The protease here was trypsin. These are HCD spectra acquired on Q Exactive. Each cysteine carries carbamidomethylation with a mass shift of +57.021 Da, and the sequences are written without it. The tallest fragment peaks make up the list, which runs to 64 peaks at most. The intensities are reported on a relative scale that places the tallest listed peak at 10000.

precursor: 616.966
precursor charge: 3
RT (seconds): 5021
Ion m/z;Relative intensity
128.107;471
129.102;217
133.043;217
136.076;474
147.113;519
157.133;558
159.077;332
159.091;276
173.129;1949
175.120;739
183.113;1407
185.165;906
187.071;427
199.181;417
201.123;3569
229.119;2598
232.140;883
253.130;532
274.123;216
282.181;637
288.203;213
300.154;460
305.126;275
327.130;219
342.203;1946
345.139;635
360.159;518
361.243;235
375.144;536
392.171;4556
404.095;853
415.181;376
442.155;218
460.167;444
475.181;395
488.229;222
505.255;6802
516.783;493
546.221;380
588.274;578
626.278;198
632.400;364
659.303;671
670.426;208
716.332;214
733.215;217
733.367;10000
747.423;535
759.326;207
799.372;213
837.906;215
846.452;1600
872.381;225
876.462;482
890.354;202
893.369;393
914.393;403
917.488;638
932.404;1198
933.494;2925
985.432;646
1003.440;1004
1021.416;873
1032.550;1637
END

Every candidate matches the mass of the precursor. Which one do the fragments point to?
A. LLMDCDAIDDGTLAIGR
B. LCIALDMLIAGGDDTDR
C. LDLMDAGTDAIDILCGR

C, LDLMDAGTDAIDILCGR. Matched b and y ions: 3 for A, 2 for B and 15 for C.

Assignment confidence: very high, 99%
Labelled peaks: 175.120 = y1 | 232.140 = y2 | 392.171 = y3 | 505.255 = y4 | 253.130 = y4(2+) | 733.367 = y6 | 846.452 = y7 | 917.488 = y8 | 229.119 = b2 | 342.203 = b3 | 588.274 = b5 | 659.303 = b6 | 716.332 = b7 | 932.404 = b9 | 1003.440 = b10 | 375.144 = y3-NH3 | 488.229 = y4-NH3 | 799.372 = b8-H2O | 914.393 = b9-H2O | 985.432 = b10-H2O | 201.123 = a2 | 159.077 = internal-GT | 187.071 = internal-DA | 274.123 = internal-LC | 300.154 = internal-DAI | 345.139 = internal-DAGT | 360.159 = internal-DLM | 415.181 = internal-DAID | 133.043 = immonium C(cam)